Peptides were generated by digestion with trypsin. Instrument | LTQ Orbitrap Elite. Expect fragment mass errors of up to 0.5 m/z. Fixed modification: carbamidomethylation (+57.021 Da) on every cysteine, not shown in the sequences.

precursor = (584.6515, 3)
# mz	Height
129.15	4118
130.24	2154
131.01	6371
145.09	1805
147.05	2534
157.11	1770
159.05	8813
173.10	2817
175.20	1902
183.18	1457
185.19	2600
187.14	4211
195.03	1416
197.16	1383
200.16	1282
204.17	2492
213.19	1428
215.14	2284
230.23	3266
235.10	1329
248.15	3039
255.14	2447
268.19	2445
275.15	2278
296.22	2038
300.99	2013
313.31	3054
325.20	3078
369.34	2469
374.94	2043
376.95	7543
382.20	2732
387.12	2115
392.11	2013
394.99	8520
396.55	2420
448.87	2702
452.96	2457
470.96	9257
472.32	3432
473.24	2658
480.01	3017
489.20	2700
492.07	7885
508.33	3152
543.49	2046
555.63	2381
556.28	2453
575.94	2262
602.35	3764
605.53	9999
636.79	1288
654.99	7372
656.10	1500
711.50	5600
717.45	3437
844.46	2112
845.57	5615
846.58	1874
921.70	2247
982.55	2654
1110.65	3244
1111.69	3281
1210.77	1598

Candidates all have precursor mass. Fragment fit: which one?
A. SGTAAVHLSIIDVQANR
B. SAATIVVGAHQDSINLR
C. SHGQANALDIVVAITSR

B

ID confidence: almost certain, 98%
Identified fragments: [(605.53, "y11^2"), (159.05, "b2"), (492.07, "y8^2"), (376.95, "b9-H2O^2"), (654.99, "y12^2"), (131.01, "a2"), (845.57, "y7"), (711.50, "y13^2"), (602.35, "y5"), (717.45, "y6"), (230.23, "b3"), (1110.65, "y10"), (508.33, "y14^3"), (982.55, "y8"), (575.94, "b12^2"), (543.49, "b6"), (175.20, "y1"), (846.58, "y7 isotope")]